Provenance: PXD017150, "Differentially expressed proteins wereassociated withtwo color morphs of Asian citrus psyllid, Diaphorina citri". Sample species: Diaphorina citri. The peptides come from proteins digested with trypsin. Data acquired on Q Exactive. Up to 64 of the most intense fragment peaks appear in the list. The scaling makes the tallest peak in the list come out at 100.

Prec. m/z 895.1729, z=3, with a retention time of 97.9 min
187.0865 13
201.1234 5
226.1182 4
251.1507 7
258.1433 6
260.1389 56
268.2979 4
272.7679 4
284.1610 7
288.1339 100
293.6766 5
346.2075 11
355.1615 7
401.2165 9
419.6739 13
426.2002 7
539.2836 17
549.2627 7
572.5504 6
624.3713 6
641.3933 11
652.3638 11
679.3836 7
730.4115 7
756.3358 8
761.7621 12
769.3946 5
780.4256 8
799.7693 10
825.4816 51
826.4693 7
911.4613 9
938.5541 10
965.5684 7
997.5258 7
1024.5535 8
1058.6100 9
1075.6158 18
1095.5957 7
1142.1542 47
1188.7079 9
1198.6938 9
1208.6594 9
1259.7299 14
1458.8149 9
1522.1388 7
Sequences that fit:
#1 TWLPAGEALLQMIAIHLPSPVVAQK (confidence 90%)
Molecular formula: C125H203N31O32S | Theoretical neutral mass: 2682.4931 Da | Share of listed intensity explained: 70% | Bond coverage: 9 of 24 | Taxon: Diaphorina citri | Measured neutral mass: 2682.497 Da | Order not fixed by the main ion series: T1-W2, P4-I13, P18-S19, P20-V22, A23-K25
Ion assignments:
int(PAG)	226.1182
int(IH)	251.1507
y2-NH3	258.1433
a2	260.1389
int(SPV)	284.1610
b2	288.1339
y3	346.2075
int(PAGE)	355.1615
b3	401.2165
int(PAGEA)	426.2002
int(PAGEAL)	539.2836
y6-NH3	624.3713
y6	641.3933
y22^3	761.7621
y8	825.4816
y9	938.5541
y10-NH3	1058.6100
y10	1075.6158
y22^2	1142.1542
y11	1188.7079
y23^2	1198.6938
y12	1259.7299